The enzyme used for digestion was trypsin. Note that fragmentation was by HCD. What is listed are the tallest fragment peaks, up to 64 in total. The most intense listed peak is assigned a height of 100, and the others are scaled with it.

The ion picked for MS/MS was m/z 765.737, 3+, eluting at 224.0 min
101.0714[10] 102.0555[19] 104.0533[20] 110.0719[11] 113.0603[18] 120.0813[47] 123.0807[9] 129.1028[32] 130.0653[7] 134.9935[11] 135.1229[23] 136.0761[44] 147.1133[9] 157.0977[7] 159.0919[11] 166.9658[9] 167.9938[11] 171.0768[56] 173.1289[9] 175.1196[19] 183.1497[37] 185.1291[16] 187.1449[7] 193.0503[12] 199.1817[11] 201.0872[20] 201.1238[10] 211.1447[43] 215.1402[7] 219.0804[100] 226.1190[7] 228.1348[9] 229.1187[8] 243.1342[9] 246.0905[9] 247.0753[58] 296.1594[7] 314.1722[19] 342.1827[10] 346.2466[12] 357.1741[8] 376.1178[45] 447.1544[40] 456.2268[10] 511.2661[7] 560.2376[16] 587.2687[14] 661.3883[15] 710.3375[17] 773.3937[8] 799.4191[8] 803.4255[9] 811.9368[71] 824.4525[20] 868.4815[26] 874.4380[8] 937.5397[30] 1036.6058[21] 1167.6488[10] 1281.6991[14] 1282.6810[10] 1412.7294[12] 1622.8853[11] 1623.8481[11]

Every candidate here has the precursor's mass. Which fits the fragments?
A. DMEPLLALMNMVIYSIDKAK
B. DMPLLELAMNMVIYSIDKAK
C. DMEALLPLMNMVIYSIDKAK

C fits best. Matched ions (b and y): 11 for A, 10 for B and 16 for C.

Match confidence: secure, 99%
Explained peaks:
102.0555	Imm-E
104.0533	Imm-M
129.1028	y1-H2O
136.0761	Imm-Y
147.1133	y1
183.1497	int. LP-CO
185.1291	int. AL
201.0872	int. EA
201.1238	y2-NH3
211.1447	int. LP
219.0804	a2
229.1187	int. ID
246.0905	int. MN
247.0753	b2
296.1594	int. EAL-H2O
314.1722	int. EAL
342.1827	int. PLM
346.2466	y3
376.1178	b3
447.1544	b4
456.2268	int. PLMN
560.2376	b5
587.2687	int. PLMNM
661.3883	y6
803.4255	y14-NH3++
811.9368	y14++
824.4525	y7
868.4815	y15++
937.5397	y8
1036.6058	y9
1167.6488	y10
1281.6991	y11
1412.7294	y12
1622.8853	y14